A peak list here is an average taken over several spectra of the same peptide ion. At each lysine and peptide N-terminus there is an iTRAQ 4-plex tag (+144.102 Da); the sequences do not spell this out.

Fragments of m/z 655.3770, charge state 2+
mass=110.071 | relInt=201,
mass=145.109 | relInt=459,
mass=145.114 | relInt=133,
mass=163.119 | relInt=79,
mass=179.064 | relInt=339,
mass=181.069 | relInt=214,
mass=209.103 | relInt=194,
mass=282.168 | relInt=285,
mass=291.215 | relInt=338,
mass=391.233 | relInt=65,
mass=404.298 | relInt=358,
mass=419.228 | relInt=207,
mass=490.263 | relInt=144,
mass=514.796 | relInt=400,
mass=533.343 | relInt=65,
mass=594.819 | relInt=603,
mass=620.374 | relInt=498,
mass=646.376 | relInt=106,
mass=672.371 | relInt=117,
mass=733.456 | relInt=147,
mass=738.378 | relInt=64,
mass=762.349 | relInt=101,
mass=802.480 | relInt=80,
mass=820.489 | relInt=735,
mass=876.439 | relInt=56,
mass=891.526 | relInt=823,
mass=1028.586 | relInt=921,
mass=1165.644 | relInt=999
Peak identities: 291.215 y1 +K | 404.298 y2 +L | 533.343 y3 +E | 620.374 y4 +S | 733.456 y5 +I | 820.489 y6 +S | 891.526 y7 +A | 1028.586 y8 +H | 514.796 y8^2+ | 282.168 b1 +H | 419.228 b2 +H | 490.263 b3 +A | 802.480 y6-H2O | 672.371 b5-H2O | 391.233 a2 | 646.376 p-H2O^2+ | 209.103 internal HA | 110.071 imm. H | 145.109 cleaved tag
Sequence: HHASISELK
Match probability: 99%
Modifications: only the fixed ones | Matched intensity: 70% | Order not fixed by the main ion series: none

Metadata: The specimen is from Plasmodium falciparum. Fragmentation used: HCD.